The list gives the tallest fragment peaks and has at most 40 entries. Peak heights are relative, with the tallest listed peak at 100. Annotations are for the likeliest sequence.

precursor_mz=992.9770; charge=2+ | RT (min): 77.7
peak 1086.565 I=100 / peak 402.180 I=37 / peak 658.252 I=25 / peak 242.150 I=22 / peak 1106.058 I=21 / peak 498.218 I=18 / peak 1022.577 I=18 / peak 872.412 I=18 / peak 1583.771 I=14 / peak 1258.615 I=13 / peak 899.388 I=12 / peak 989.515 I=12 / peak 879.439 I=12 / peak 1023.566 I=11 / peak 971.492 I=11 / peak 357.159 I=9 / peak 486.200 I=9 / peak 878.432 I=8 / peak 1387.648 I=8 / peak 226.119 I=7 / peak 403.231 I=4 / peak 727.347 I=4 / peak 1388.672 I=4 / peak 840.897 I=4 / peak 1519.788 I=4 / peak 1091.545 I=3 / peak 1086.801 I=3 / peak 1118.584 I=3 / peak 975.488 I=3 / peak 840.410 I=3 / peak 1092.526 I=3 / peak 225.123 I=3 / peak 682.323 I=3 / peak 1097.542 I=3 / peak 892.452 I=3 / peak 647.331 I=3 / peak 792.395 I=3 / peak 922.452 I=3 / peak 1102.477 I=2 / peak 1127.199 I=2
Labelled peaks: 682.323 = y5 | 892.452 = y7 +PL | 989.515 = y8 +P | 1086.565 = y9 +P | 1258.615 = y11 +GD | 1387.648 = y12 +E | 1583.771 = y14 +PV | 792.395 = y14++ | 872.412 = y15++ +C[Carbamidomethyl] | 242.150 = b2 +LQ | 402.180 = b3 +C[Carbamidomethyl] | 727.347 = b6 +PVE | 899.388 = b8 +GD | 971.492 = y8-H2O | 1519.788 = y14-CH4SO | 840.410 = y15-CH4SO++ | 225.123 = b2-NH3 | 357.159 = int(C[Carbamidomethyl]PV) | 486.200 = int(C[Carbamidomethyl]PVE) | 498.218 = int(PVEGD)
Leading candidate: LQC[Carbamidomethyl]PVEGDPPPLTM[Oxidation]WTK - near certain, 99%
Formula: C88H137N21O27S2
Share of listed intensity explained: 68%
Backbone bonds with an ion: 8 of 16
Measured neutral mass: 1983.939 Da

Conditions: Sample from Homo sapiens. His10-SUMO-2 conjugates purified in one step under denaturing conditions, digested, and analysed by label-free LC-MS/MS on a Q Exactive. Sample details: strain: U2OS; treatment: untreated; time: 0 h; extract: His10-SUMO-2 conjugate purification (denaturing). Proteins were cut into peptides with trypsin. Which fragmentation method? HCD.